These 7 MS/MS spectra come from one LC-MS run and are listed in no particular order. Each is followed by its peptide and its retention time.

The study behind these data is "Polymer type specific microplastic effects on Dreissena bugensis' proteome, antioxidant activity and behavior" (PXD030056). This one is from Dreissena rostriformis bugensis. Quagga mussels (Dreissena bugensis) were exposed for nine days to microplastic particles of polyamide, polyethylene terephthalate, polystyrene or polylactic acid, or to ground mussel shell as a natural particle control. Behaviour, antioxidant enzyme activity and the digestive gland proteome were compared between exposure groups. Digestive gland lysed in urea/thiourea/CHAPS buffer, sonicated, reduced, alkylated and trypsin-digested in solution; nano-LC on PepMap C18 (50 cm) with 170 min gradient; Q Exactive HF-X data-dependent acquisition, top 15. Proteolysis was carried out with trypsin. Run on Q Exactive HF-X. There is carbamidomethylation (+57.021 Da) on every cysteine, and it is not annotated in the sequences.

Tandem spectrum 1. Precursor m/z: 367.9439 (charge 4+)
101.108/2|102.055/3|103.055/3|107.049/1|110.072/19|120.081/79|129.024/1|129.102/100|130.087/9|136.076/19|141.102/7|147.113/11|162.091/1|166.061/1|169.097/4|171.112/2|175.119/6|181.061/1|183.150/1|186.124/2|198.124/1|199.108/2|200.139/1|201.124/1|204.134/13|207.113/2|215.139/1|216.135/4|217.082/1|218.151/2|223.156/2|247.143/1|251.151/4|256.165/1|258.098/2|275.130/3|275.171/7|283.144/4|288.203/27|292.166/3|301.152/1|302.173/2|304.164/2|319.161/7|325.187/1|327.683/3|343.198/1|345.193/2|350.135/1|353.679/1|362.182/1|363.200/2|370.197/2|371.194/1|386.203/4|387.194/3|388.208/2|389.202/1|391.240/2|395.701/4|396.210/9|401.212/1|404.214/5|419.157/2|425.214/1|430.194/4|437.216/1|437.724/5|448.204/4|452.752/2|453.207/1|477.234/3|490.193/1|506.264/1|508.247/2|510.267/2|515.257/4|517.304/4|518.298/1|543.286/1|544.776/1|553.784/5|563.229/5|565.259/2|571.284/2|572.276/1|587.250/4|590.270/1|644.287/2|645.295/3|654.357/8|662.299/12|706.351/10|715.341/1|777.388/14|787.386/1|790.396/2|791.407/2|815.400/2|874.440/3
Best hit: SKFSDLHHLEGAK, probability 0.99
Fragment matches: 101.108 is imm(K), 102.055 is imm(E), 110.072 is imm(H), 120.081 is imm(F), 129.102 is y(1)-H2O, 130.087 is y(1)-NH3, 147.113 is y(1), 198.124 is b(2)-H2O, 199.108 is b(2)-NH3, 200.139 is y(2)-H2O, 201.124 is y(2)-NH3, 216.135 is b(2), 218.151 is y(2), 275.171 is y(3), 302.173 is y(8)³⁺, 327.683 is y(6)²⁺, 345.193 is b(3)-H2O, 350.135 is internal FSD, 363.200 is b(3), 371.194 is internal LEGA, 386.203 is y(4)-H2O, 387.194 is y(4)-NH3, 388.208 is internal LHH, 396.210 is y(7)²⁺, 404.214 is y(4), 437.216 is internal HLEG, 452.752 is y(8)²⁺, 453.207 is internal SDLH, 510.267 is y(9)²⁺, 517.304 is y(5), 544.776 is y(10)-H2O²⁺, 553.784 is y(10)²⁺, 565.259 is b(5), 654.357 is y(6), 791.407 is y(7), 815.400 is b(7)
Elution time: 39.0 minutes

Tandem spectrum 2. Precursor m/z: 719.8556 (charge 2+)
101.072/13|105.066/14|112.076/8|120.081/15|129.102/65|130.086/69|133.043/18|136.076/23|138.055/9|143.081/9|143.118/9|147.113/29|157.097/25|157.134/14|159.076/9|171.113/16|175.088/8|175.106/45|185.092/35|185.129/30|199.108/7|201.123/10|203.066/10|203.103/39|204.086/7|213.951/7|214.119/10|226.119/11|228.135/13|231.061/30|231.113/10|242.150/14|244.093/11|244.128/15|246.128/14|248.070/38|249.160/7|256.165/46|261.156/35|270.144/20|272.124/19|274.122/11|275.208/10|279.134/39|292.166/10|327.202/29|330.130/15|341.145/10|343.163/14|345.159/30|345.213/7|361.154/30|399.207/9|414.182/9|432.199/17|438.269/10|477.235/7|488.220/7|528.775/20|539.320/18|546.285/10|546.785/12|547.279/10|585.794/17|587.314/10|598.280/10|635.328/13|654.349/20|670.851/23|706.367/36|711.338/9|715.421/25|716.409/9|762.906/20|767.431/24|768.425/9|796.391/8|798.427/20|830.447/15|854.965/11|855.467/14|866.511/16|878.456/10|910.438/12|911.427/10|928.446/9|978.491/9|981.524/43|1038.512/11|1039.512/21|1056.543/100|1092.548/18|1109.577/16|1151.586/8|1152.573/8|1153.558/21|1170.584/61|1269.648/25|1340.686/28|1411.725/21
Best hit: DDVQDVIDTYKK, probability 0.99
Fragment matches: 101.072 is imm(Q), 129.102 is y(1)-H2O, 130.086 is y(1)-NH3, 136.076 is imm(Y), 147.113 is y(1), 203.066 is a(2), 231.061 is b(2), 275.208 is y(2), 330.130 is b(3), 438.269 is y(3), 539.320 is y(4), 546.285 is y(9)-H2O²⁺, 546.785 is y(9)-NH3²⁺, 654.349 is y(5), 711.338 is prec-NH3²⁺, 767.431 is y(6), 981.524 is y(8), 1092.548 is y(9)-NH3, 1109.577 is y(9)
Probably mixed in: TTSCLALAAVNPEDRNALNK [z=3] - 203.103 is b(2), 261.156 is y(2), 715.421 is y(6), 830.447 is y(7), 1056.543 is y(9), 1170.584 is y(10), 1269.648 is y(11), 1340.686 is y(12), 1411.725 is y(13)
Elution time: 80.8 minutes

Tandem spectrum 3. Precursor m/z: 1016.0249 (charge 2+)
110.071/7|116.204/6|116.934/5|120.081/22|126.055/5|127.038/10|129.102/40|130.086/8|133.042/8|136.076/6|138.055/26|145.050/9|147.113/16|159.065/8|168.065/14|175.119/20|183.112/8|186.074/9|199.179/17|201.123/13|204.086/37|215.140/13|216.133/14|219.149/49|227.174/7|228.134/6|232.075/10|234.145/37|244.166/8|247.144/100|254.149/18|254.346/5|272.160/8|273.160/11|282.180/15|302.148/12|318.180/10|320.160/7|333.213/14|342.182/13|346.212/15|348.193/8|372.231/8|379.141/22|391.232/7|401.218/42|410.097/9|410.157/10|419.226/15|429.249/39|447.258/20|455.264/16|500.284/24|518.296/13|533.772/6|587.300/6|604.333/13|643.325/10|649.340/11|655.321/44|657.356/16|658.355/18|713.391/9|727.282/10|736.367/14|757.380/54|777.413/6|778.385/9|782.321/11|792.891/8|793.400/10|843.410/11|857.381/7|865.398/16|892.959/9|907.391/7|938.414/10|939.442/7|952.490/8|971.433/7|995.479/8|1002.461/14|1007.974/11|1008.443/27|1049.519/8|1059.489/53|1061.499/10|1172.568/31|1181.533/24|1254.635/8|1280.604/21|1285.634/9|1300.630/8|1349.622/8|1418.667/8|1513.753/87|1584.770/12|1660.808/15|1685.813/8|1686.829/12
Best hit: FVVTAPMLLGHECSGVVSK, probability 0.99
Fragment matches: 110.071 is imm(H), 120.081 is imm(F), 129.102 is y(1)-H2O, 130.086 is y(1)-NH3, 133.042 is imm(C(cam)), 147.113 is y(1), 183.112 is internal VT-H2O, 199.179 is internal LL-CO, 201.123 is internal VT, 216.133 is y(2)-H2O, 219.149 is a(2), 227.174 is internal LL, 234.145 is y(2), 247.144 is b(2), 254.149 is internal VTA-H2O, 272.160 is internal VTA, 333.213 is y(3), 342.182 is internal PML, 346.212 is b(3), 429.249 is b(4)-H2O, 447.258 is b(4), 455.264 is internal PMLL, 500.284 is b(5)-H2O, 518.296 is b(5), 643.325 is y(12)²⁺, 736.367 is y(7), 757.380 is y(14)²⁺, 792.891 is y(15)²⁺, 843.410 is y(16)²⁺, 865.398 is y(8), 892.959 is y(17)²⁺, 1002.461 is y(9), 1059.489 is y(10), 1172.568 is y(11), 1285.634 is y(12), 1513.753 is y(14), 1584.770 is y(15), 1685.813 is y(16), 1686.829 is y(16)+i
Elution time: 102.3 minutes

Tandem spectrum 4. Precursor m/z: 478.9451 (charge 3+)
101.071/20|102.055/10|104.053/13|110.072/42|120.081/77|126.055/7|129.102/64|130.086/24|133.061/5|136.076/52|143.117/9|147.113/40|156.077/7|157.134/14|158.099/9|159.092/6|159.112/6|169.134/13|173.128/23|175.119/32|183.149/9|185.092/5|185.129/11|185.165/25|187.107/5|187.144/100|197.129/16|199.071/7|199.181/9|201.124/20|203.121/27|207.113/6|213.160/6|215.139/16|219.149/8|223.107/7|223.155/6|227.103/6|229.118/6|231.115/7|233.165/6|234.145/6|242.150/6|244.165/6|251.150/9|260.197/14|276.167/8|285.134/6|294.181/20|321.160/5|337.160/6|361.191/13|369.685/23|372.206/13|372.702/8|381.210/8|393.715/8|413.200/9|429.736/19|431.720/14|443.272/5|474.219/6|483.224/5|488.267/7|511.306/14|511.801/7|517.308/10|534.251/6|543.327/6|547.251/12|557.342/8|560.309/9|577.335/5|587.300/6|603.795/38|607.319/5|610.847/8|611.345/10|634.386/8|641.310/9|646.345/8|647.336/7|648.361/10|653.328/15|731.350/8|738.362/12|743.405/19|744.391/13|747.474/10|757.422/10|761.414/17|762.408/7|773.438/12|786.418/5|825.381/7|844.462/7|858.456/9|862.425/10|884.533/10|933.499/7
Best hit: TLAQHHLFQVLK, probability 0.99
Fragment matches: 101.071 is imm(Q), 110.072 is imm(H), 120.081 is imm(F), 129.102 is y(1)-H2O, 130.086 is y(1)-NH3, 147.113 is y(1), 187.144 is a(2), 197.129 is b(2)-H2O, 215.139 is b(2), 244.165 is y(4)²⁺, 260.197 is y(2), 337.160 is internal AQH, 474.219 is internal AQHH, 511.306 is y(8)²⁺, 610.847 is y(10)²⁺, 611.345 is y(10)²⁺+i, 634.386 is y(5), 747.474 is y(6), 884.533 is y(7)
Elution time: 60.4 minutes

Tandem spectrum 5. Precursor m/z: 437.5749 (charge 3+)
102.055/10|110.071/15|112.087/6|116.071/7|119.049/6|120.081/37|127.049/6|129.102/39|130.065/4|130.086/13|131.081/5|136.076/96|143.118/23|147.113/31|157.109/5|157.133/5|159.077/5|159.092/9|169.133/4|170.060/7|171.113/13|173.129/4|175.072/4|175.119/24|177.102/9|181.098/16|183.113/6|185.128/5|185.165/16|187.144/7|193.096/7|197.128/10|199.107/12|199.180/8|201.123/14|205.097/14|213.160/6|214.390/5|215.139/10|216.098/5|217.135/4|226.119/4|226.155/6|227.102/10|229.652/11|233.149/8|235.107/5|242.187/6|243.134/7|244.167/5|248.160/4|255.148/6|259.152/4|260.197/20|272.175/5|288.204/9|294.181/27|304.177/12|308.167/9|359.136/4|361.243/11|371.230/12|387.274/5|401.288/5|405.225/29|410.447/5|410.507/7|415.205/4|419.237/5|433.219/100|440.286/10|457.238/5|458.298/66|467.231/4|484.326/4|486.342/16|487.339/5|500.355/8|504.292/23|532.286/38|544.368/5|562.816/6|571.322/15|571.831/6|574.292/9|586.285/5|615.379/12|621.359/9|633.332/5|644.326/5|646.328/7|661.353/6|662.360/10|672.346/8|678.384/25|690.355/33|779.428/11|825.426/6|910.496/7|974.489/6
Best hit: RFEVTGYPTLK, probability 0.99
Fragment matches: 102.055 is imm(E), 112.087 is imm(R-NH3), 120.081 is imm(F), 129.102 is y(1)-H2O, 130.086 is y(1)-NH3, 131.081 is internal TG-CO, 136.076 is imm(Y), 147.113 is y(1), 159.077 is internal TG, 171.113 is internal PT-CO, 173.129 is internal VT-CO, 181.098 is internal PT-H2O, 183.113 is internal VT-H2O, 187.144 is internal TL-CO, 197.128 is internal TL-H2O, 199.107 is internal PT, 201.123 is internal VT, 215.139 is internal TL, 229.652 is y(4)²⁺, 242.187 is y(2)-H2O, 260.197 is y(2), 304.177 is b(2), 308.167 is b(5)-H2O²⁺, 361.243 is y(3), 405.225 is a(3), 415.205 is b(3)-H2O, 433.219 is b(3), 440.286 is y(4)-H2O, 458.298 is y(4), 467.231 is b(8)-NH3²⁺, 504.292 is a(4), 532.286 is b(4), 574.292 is b(10)-NH3²⁺, 621.359 is y(5), 633.332 is b(5), 661.353 is y(6)-NH3, 662.360 is a(6), 672.346 is b(6)-H2O, 678.384 is y(6), 690.355 is b(6), 779.428 is y(7)
Elution time: 73.9 minutes

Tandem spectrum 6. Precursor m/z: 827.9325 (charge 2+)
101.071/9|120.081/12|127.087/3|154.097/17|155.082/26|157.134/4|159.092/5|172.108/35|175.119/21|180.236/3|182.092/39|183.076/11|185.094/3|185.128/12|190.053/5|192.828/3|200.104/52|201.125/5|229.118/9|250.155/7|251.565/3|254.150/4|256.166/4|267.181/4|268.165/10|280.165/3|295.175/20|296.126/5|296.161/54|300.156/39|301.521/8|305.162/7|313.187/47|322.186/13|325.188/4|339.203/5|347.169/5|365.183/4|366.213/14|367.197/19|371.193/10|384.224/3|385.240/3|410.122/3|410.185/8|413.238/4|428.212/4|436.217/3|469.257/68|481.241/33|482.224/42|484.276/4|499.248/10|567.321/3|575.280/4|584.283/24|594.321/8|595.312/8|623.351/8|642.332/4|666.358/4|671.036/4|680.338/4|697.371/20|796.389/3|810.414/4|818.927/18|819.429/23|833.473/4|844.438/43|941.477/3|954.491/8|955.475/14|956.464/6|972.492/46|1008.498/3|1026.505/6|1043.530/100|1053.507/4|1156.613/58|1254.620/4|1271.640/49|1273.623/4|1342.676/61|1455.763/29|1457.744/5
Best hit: QALADLAQFIDFFR, probability 0.99
Fragment matches: 101.071 is a(1), 120.081 is imm(F), 157.134 is internal AL-CO, 172.108 is a(2), 175.119 is y(1), 182.092 is b(2)-H2O, 183.076 is b(2)-NH3, 185.128 is internal AL, 200.104 is b(2), 201.125 is internal DL-CO, 229.118 is internal DL, 256.166 is internal ALA, 295.175 is b(3)-H2O, 296.161 is b(3)-NH3, 300.156 is internal LAD, 305.162 is y(2)-NH3, 313.187 is b(3), 322.186 is y(2), 347.169 is internal AQF, 366.213 is b(4)-H2O, 367.197 is b(4)-NH3, 371.193 is internal ALAD, 384.224 is b(4), 413.238 is internal LADL, 428.212 is internal DLAQ, 469.257 is y(3), 481.241 is b(5)-H2O, 482.224 is b(5)-NH3, 499.248 is b(5), 584.283 is y(4), 594.321 is b(6)-H2O, 595.312 is b(6)-NH3, 680.338 is y(5)-NH3, 697.371 is y(5), 818.927 is prec-H2O²⁺, 819.429 is prec-H2O²⁺+i, 844.438 is y(6), 941.477 is b(9)-NH3, 954.491 is y(7)-H2O, 955.475 is y(7)-NH3, 972.492 is y(7), 1026.505 is y(8)-NH3, 1043.530 is y(8), 1156.613 is y(9), 1254.620 is y(10)-NH3, 1271.640 is y(10), 1342.676 is y(11), 1455.763 is y(12)
Elution time: 181.4 minutes

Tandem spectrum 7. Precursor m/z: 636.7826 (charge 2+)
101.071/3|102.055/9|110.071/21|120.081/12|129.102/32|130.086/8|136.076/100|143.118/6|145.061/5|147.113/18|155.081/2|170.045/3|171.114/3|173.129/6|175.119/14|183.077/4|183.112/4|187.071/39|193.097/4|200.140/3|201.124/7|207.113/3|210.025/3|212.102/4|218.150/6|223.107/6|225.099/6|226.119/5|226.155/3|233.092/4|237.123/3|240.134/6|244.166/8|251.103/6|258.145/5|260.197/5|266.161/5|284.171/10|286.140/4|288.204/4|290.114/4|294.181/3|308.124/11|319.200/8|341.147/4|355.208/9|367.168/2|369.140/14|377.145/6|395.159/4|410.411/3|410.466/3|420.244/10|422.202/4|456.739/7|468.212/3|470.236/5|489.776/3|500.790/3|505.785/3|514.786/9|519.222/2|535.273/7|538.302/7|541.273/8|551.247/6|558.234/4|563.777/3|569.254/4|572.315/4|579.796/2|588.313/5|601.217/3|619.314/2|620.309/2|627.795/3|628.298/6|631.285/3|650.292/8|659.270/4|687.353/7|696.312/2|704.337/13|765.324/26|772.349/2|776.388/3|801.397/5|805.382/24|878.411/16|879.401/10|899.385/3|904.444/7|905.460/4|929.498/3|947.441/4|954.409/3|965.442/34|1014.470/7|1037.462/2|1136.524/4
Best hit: SGYSLDDDTTAK, probability 0.99
Fragment matches: 129.102 is y(1)-H2O, 130.086 is y(1)-NH3, 136.076 is imm(Y), 145.061 is b(2), 147.113 is y(1), 200.140 is y(2)-H2O, 201.124 is y(2)-NH3, 218.150 is y(2), 290.114 is b(3)-H2O, 308.124 is b(3), 319.200 is y(3), 377.145 is b(4)-H2O, 395.159 is b(4), 420.244 is y(4), 535.273 is y(5), 765.324 is y(7), 878.411 is y(8), 965.442 is y(9)
Elution time: 53.1 minutes